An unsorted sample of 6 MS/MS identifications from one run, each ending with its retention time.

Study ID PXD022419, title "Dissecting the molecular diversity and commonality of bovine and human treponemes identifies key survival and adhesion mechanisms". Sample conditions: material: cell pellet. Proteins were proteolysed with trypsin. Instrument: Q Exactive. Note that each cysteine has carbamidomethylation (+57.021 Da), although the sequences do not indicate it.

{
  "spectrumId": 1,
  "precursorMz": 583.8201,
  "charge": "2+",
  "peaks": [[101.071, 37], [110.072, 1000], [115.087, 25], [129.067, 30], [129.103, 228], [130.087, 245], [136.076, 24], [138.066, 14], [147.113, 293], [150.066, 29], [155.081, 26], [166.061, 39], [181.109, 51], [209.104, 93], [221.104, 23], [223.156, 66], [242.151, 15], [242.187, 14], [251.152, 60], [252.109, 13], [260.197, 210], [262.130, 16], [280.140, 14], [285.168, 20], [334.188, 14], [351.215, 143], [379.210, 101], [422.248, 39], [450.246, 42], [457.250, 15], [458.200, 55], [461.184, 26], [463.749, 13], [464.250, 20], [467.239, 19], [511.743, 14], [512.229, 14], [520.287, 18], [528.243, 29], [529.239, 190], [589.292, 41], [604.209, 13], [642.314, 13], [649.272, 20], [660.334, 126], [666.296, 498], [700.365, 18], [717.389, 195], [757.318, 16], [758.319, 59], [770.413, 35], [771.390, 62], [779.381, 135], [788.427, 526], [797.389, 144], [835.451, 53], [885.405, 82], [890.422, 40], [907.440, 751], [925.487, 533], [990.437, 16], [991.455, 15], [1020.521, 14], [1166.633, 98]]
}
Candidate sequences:
- GALHAGREDIK (0.99)
Peak assignments: y1 (147.113), y2 (260.197), y6 (717.389), y7 (788.427), y8 (925.487), b2 (129.067), b3 (242.151), b4 (379.210), b5 (450.246), b9 (907.440), b10 (1020.521), y1-H2O (129.103), y1-NH3 (130.087), y2-H2O (242.187), y6-NH3 (700.365), y7-H2O (770.413), a2 (101.071), a4 (351.215), p (1166.633), int. HA-CO (181.109), int. HA (209.104), int. LH-CO (223.156), int. LH (251.152), int. AGR (285.168), int. GRED (458.200), imm H (110.072)
Elution time: 17.8 minutes

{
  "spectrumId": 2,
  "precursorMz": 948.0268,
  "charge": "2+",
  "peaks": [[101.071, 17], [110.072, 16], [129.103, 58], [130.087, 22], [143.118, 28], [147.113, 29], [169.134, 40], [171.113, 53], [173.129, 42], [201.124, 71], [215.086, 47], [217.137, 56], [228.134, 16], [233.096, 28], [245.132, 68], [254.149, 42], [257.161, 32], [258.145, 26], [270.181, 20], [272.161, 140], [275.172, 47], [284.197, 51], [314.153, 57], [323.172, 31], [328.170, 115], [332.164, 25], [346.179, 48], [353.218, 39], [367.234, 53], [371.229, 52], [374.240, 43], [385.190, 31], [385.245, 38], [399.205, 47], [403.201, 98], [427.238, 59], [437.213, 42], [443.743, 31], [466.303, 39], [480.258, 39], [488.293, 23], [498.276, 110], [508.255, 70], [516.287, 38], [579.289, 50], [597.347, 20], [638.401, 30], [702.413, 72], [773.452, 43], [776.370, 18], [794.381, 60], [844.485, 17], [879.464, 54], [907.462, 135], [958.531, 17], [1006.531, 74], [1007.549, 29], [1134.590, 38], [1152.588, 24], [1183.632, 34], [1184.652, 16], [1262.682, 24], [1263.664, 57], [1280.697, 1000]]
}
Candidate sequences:
- LMTVAVPPQNAAGTGIVQK (0.99)
Peak assignments: y1 (147.113), y2 (275.172), y3 (374.240), y7 (702.413), y8 (773.452), y9 (844.485), y10 (958.531), y13 (1280.697), b2 (245.132), b3 (346.179), b5 (516.287), y1-H2O (129.103), y1-NH3 (130.087), y2-H2O (257.161), y2-NH3 (258.145), y13-H2O (1262.682), y13-NH3 (1263.664), b3-H2O (328.170), b4-H2O (427.238), b5-H2O (498.276), b6-H2O (597.347), a2 (217.137), a5 (488.293), int. VA-CO (143.118), int. VA (171.113), int. TV-CO (173.129), int. TV (201.124), int. MT-H2O (215.086), int. VQ (228.134), int. MT (233.096), int. TVA-H2O (254.149), int. VAV (270.181), int. TVA (272.161), int. MTV-H2O (314.153), int. PPQ (323.172), int. MTV (332.164), int. VAVP (367.234), int. TVAV (371.229), int. MTVA (403.201), int. PPQN (437.213), int. PPQNA (508.255), int. PPQNAA (579.289), imm Q (101.071)
Elution time: 48.8 minutes

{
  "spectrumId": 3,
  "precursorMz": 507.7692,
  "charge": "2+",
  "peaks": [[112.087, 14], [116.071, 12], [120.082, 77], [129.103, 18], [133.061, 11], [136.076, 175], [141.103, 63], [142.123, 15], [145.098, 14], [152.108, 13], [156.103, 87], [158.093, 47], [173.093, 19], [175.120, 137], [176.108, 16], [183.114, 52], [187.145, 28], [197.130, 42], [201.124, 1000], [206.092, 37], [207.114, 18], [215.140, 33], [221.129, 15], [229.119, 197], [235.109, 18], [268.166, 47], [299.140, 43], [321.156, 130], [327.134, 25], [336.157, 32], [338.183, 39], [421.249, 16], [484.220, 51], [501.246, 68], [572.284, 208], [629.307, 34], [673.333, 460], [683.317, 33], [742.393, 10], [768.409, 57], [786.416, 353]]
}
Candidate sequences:
- DILTAYYR (0.99)
Peak assignments: y1 (175.120), y2 (338.183), y3 (501.246), y4 (572.284), y5 (673.333), y6 (786.416), b2 (229.119), y1-NH3 (158.093), y2-NH3 (321.156), y3-NH3 (484.220), y6-H2O (768.409), a2 (201.124), int. TA-CO (145.098), int. TA (173.093), int. LT-CO (187.145), int. LT-H2O (197.130), int. AY-CO (207.114), int. LT (215.140), int. AY (235.109), int. YY-CO (299.140), int. YY (327.134), int. TAY (336.157), imm R-NH3 (112.087), imm Y (136.076)
Elution time: 51.9 minutes

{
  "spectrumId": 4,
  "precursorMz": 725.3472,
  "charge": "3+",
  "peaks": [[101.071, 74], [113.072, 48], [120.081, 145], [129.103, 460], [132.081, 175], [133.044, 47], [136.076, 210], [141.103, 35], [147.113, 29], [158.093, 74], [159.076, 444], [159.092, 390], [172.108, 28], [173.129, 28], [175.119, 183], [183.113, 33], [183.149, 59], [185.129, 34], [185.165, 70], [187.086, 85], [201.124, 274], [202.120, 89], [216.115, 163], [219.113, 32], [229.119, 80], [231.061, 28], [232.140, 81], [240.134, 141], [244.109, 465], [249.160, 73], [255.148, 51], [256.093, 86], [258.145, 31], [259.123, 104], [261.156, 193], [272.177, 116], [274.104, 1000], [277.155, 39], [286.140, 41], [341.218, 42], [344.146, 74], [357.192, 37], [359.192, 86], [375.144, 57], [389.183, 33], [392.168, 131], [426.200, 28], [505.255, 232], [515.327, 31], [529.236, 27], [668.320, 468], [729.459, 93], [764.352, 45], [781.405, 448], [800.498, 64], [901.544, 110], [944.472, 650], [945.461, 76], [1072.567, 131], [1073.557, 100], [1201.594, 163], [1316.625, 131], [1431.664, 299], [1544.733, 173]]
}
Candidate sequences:
- TGDIGWIDDEKYLYLCGR (0.99)
Peak assignments: y1 (175.119), y2 (232.140), y3 (392.168), y4 (505.255), y5 (668.320), y6 (781.405), y7 (944.472), y8 (1072.567), y9 (1201.594), y10 (1316.625), y11 (1431.664), y12 (1544.733), b2 (159.076), b3 (274.104), y1-NH3 (158.093), y3-NH3 (375.144), y12-NH3++ (764.352), b3-H2O (256.093), b5-H2O (426.200), int. GW-CO (216.115), int. DI (229.119), int. DD (231.061), int. GW (244.109), int. YL-CO (249.160), int. YL (277.155), int. GDI (286.140), int. IDD (344.146), int. IGW (357.192), imm C(cam) (133.044), imm Y (136.076), imm W (159.092)
Probable co-eluting peptide: LSGTVSQNVDAQATATLQVLR, charge 3, m/z 724.73; its peaks: b2 (201.124), b3 (258.145), b4 (359.192), y4 (515.327), y6 (729.459), y7 (800.498), y8 (901.544)
Elution time: 63.2 minutes

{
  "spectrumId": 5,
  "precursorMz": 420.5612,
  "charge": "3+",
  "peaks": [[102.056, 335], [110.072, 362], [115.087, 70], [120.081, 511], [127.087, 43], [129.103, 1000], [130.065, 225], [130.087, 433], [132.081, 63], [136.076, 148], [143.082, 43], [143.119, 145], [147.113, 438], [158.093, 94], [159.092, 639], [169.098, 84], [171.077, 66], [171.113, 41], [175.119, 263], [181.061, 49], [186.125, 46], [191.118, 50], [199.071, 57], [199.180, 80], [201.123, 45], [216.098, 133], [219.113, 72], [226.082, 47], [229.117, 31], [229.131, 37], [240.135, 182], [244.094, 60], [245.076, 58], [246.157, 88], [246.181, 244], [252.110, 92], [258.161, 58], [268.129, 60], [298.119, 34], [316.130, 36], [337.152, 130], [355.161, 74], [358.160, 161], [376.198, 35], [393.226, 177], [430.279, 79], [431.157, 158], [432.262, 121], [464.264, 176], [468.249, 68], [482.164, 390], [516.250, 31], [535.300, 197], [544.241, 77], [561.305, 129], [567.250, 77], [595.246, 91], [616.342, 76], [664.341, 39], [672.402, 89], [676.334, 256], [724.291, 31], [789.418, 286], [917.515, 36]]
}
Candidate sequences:
- VNEKIDEWVK (0.99)
Peak assignments: y1 (147.113), y2 (246.181), y3 (432.262), y4 (561.305), y5 (676.334), y6 (789.418), y7 (917.515), y1-H2O (129.103), y1-NH3 (130.087), a2 (186.125), int. IDE (358.160), int. DEW (431.157), int. IDEW (544.241), imm E (102.056), imm W (159.092)
Probable co-eluting peptide: HNDDIEAAFAR, charge 3, m/z 420.20; its peaks: y1 (175.119), y2 (246.157), b2 (252.110), y3 (393.226), y4 (464.264), b4 (482.164), y5 (535.300), b5 (595.246), y6 (664.341), b6 (724.291)
Elution time: 36.2 minutes

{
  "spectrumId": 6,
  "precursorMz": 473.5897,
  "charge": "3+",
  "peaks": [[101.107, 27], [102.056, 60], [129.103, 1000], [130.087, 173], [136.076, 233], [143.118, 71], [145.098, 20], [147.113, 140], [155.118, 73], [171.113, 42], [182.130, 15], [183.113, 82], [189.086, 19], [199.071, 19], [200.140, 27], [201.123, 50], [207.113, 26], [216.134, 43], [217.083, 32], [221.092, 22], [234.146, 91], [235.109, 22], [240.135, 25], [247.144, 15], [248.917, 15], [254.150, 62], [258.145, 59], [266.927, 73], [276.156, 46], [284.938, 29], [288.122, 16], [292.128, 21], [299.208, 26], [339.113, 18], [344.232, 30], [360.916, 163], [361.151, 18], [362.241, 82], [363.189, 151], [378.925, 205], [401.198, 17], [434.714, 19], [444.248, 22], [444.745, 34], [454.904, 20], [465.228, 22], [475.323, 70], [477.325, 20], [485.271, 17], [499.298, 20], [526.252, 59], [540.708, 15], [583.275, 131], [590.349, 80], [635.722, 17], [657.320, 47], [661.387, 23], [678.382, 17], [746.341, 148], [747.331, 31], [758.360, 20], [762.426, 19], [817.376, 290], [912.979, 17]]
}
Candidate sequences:
- KAVEGGDTADIKSK (0.99)
Peak assignments: y1 (147.113), y2 (234.146), y3 (362.241), y4 (475.323), y5 (590.349), y6 (661.387), y7 (762.426), b2 (200.140), b3 (299.208), b5 (485.271), b7 (657.320), b8 (758.360), y1-H2O (129.103), y1-NH3 (130.087), y2-H2O (216.134), y3-H2O (344.232), b2-H2O (182.130), b2-NH3 (183.113), a1 (101.107), int. DTA (288.122), int. DIKS (444.248), imm E (102.056)
Probable co-eluting peptide: KAYGYSEK, charge 2, m/z 473.24; its peaks: y2 (276.156), y3 (363.189), y4 (526.252), y5 (583.275), y6 (746.341), y7 (817.376)
Elution time: 15.2 minutes